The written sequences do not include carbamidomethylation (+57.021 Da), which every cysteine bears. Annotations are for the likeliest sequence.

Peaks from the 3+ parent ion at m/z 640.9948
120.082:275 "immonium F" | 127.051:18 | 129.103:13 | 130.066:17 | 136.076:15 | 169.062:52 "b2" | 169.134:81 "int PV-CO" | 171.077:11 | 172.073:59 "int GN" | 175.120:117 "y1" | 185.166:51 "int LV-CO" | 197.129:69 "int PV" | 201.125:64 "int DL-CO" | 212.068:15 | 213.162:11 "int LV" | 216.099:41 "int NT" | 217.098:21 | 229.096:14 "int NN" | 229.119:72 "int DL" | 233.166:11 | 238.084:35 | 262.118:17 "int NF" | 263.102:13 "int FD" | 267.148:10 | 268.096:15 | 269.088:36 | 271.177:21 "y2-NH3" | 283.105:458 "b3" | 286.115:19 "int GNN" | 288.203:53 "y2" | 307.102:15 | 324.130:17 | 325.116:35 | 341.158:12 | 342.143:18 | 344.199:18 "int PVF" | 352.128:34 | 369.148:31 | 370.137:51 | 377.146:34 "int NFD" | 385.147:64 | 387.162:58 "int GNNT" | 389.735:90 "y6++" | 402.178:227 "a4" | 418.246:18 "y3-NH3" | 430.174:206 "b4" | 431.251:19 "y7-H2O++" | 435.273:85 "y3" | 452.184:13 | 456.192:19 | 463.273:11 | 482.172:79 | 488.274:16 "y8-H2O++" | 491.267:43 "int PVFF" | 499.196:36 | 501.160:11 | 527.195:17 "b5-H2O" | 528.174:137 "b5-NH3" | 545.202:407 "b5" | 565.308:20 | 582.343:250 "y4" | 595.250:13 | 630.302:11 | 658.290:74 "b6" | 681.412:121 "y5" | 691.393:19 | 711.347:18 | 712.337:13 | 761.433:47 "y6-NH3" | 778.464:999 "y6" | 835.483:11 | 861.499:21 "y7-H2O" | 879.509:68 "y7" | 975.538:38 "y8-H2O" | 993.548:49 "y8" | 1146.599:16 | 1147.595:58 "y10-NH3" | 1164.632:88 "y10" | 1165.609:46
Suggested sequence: [Glu->pyro-Glu]-EGNFDLVGNNTPVFFIR
Confidence: fair
Neutral mass: 1919.963 Da

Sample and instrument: The origin of the sample is Arabidopsis thaliana. Conditions of this sample: strain: Col-0; genotype: wild type; material: seedlings (cotyledons); treatment: lincomycin; time: 6 days after sowing; extract: soluble protein fraction. The proteins were cleaved with trypsin. MS/MS acquired on Q Exactive.